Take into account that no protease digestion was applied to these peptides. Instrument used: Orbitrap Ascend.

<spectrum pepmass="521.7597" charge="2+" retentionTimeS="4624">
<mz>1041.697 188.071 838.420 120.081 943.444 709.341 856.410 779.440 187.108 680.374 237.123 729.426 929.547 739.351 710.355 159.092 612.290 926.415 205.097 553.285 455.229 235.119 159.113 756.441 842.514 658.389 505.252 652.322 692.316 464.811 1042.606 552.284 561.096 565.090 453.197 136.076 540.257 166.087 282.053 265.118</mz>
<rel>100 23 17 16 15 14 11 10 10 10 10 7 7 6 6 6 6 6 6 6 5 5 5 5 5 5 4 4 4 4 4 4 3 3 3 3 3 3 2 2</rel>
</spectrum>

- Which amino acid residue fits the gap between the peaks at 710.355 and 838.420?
  With a residue mass of 128.059, glutamine (Q) matches the gap of 128.065.

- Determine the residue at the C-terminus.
  Tryptophan, symbol W.

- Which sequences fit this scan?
  VSFPHAAQW
How sure: firm

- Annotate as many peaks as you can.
  immonium F (120.081); immonium W (159.092); a2 (159.113); b2 (187.108); y1 (205.097); int(PHAAQ) (505.252); y5 (612.290); y6-NH3 (692.316); y6 (709.341); b7 (710.355); b8 (838.420); y7 (856.410); y8-NH3 (926.415); y8 (943.444)